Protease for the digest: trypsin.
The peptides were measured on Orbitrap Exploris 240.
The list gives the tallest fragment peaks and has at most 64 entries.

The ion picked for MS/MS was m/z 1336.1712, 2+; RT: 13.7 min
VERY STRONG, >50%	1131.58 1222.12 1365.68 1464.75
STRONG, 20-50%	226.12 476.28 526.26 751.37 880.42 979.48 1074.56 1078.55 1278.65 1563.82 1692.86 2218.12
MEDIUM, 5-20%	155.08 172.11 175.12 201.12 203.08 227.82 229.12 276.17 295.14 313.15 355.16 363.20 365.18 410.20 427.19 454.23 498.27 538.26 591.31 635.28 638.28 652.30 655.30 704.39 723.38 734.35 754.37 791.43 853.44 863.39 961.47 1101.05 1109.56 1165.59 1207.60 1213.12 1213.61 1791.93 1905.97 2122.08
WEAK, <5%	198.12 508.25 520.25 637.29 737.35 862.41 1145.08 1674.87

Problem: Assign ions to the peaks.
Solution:
155.08 internal PG
175.12 y1
201.12 a2
226.12 internal PGA
229.12 b2
276.17 y2
295.14 internal PSQ-18
313.15 internal PSQ
363.20 y3
365.18 b4-18
410.20 internal PGAPS
427.19 internal PSQN
454.23 b5
476.28 y4
526.26 internal PSQNV
538.26 internal PGAPSQ
591.31 y5
655.30 internal PSQNVE
704.39 y6
791.43 y7
862.41 b9-18
863.39 b9-17
880.42 b9
961.47 b10-18
979.48 b10
1074.56 y9
1101.05 y20-17(2+)
1109.56 y20(2+)
1131.58 y10
1145.08 y21(2+)
1207.60 b12
1213.12 y23-18(2+)
1213.61 y23-17(2+)
1222.12 y23(2+)
1278.65 y11
1365.68 y12
1464.75 y13
1563.82 y14
1692.86 y15
1791.93 y16
1905.97 y17
2218.12 y20

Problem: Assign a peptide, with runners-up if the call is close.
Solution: EVPGAPSQNVEVVSFGPWSLDLSTR
Confidence: very high